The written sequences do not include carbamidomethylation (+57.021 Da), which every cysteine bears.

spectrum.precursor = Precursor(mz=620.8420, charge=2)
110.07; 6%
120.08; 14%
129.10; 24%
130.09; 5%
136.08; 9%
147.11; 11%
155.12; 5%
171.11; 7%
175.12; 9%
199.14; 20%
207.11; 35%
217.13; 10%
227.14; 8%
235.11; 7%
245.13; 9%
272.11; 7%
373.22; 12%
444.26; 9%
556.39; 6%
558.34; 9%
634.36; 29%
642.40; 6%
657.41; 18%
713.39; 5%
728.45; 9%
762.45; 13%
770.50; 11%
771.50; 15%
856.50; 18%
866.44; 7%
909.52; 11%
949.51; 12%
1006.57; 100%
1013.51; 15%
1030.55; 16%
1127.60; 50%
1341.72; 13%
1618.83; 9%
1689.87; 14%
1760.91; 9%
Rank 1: SFPFKPATAFK, very strong
Mods: none
Molecular formula: C62H89N13O14
Precursor mass error: +3.4 ppm
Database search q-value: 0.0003
Matched peaks: 120.08 (imm. F), 129.10 (y1-H2O+), 130.09 (y1-NH3+), 147.11 (y1+), 207.11 (a2+), 235.11 (b2+), 373.22 (PFK internal), 634.36 (y6+), 762.45 (y7+), 909.52 (y8+), 1006.57 (y9+)

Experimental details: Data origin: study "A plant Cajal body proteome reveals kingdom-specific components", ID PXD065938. The sample derives from Nicotiana benthamiana. Conditions of this sample: material: leaf nuclear fractions and isolated Cajal bodies; extract: fluorescence-activated sorted nuclei and particles, crosslink reversed; method: label-free, Orbitrap Exploris 480, top20 HCD; pooled peak list. The sample was digested using trypsin. Note that fragments of known charge are reported as if singly charged.